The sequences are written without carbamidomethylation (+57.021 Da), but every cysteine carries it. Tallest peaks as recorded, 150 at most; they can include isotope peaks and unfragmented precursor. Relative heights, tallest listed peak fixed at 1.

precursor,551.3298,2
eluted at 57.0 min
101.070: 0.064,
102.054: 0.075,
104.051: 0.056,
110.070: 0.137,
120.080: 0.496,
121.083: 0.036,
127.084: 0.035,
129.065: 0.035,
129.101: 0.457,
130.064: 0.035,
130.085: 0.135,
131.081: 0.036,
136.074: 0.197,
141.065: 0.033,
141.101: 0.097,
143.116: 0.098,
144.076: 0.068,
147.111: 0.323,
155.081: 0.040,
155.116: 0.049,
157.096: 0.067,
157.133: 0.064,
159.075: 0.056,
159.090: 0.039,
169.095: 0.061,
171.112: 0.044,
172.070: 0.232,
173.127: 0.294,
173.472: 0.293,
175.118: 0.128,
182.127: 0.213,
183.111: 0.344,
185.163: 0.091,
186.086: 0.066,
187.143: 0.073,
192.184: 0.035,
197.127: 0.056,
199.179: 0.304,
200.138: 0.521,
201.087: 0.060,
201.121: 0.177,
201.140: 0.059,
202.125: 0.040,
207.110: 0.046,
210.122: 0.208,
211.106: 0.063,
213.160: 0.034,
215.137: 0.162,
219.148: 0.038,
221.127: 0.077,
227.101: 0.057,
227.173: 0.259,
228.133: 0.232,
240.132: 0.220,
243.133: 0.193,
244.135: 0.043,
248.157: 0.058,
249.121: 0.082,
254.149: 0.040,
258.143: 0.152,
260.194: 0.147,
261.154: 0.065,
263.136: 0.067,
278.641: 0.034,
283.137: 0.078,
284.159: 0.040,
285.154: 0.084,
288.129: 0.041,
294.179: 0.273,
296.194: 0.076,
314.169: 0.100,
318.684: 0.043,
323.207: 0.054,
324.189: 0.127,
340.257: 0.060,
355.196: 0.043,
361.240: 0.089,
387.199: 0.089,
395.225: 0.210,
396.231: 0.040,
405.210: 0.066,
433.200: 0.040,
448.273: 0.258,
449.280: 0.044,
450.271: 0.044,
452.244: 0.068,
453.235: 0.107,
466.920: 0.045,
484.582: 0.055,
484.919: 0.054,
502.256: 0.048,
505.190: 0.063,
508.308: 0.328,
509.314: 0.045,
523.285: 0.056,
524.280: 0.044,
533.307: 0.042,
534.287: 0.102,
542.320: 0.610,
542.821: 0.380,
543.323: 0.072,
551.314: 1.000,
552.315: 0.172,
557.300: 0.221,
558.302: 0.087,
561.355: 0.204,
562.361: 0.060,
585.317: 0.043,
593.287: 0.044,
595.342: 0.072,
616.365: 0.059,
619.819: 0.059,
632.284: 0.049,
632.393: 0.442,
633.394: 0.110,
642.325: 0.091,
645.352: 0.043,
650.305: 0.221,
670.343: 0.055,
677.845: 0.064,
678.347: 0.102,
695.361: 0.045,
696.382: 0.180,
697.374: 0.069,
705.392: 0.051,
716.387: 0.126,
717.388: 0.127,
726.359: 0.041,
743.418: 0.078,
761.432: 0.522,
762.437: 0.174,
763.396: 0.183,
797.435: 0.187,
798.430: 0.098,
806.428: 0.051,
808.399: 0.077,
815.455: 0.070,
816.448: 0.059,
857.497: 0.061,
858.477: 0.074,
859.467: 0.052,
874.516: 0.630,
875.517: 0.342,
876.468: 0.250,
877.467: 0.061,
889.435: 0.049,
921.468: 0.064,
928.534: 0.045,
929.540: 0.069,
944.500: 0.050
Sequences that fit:
- QVIEAISTLK - almost certain
Molecular formula: C49H88N12O16; Precursor error: +0.8 ppm; Bond coverage: 8 of 9; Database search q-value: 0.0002; Protein: Collagen alpha-6(VI) chain (H4Q32_017381, A0ABQ8LZM1); Protein positions: 982-991; Organism: Labeo rohita; Measured neutral mass: 1100.645 Da; Residues the ladder does not order: Q1-V2
Peak labels: 874.516 y8 | 542.320 p-H2O(2+) | 761.432 y7 | 200.138 a2 | 129.101 y1-H2O | 632.393 y6 | 542.821 p-H2O(2+) M+1 | 875.517 y8 M+1 | 147.111 y1 | 448.273 y4 | 228.133 b2 | 210.122 b2-H2O | 561.355 y5 | 762.437 y7 M+1 | 260.194 y2 | 130.085 y1-NH3 | 324.189 b3-NH3 | 633.394 y6 M+1 | 453.235 b4-NH3 | 314.169 int(IEA) | 361.240 y3 | 743.418 y7-H2O | 102.054 immonium E | 543.323 p-H2O(2+) M+2 | 452.244 b4-H2O | 101.070 a1 | 211.106 b2-NH3 | 857.497 y8-NH3 | 562.361 y5 M+1 | 201.140 a2 M+1 | 523.285 b5-H2O | 323.207 b3-H2O | 449.280 y4 M+1
Further peaks fit a co-eluting peptide: ASFTTFTVTK [z=2] - 159.075 b2 | 248.157 y2 | 595.342 y5 | 696.382 y6 | 797.435 y7 | 944.500 y8

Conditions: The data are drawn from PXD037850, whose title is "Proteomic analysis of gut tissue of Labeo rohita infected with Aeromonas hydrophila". The sample was taken from Labeo rohita. Conditions of this sample: material: intestine tissue; treatment: vehicle (PBS injection); time: 48 hours post infection. Protease used: trypsin. The instrument in this experiment was Orbitrap Fusion; ions were fragmented by HCD.